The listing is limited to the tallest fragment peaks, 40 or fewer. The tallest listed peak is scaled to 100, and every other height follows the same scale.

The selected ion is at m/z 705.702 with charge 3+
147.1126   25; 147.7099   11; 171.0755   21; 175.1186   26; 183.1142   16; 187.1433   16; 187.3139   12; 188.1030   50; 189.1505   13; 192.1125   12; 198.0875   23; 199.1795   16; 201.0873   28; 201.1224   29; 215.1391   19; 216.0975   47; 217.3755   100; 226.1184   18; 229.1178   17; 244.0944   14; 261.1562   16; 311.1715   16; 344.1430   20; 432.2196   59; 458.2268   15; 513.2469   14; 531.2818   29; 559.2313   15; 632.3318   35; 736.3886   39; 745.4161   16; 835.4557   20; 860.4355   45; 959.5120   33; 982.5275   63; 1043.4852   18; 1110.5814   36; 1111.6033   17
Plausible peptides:
1. NTIDDLKDQIVDLTVGNNK (confidence 99%)
PTMs: none | Intensity explained: 56% | Cleavages seen: 13 of 18 | Organism: Homo sapiens | Measured neutral mass: 2114.084 Da | Specificity: one end was not made by the enzyme
Peak assignments:
147.1126	y1+
183.1142	internal TV-H2O
187.1433	internal TI-CO
188.1030	y3++
198.0875	b2-H2O+
201.1224	internal TV
215.1391	internal TI
216.0975	b2+
229.1178	internal ID
261.1562	y2+
311.1715	b3-H2O+
344.1430	internal IDD
432.2196	y4+
458.2268	b8++
513.2469	b9-H2O++
531.2818	y5+
559.2313	b5+
632.3318	y6+
745.4161	y7+
860.4355	y8+
959.5120	y9+
1043.4852	b9+

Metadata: Source species: Homo sapiens. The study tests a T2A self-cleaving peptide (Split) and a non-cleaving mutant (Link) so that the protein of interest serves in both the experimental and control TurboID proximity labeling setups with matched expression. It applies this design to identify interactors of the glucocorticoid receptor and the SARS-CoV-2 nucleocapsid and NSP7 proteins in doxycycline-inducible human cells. The sample: material: cells; extract: streptavidin pull-down of biotinylated proteins. Digestion of the proteins employed trypsin. The measurements were made on Q Exactive HF. Fragment m/z values are singly charged equivalents where a charge could be assigned, and as recorded otherwise.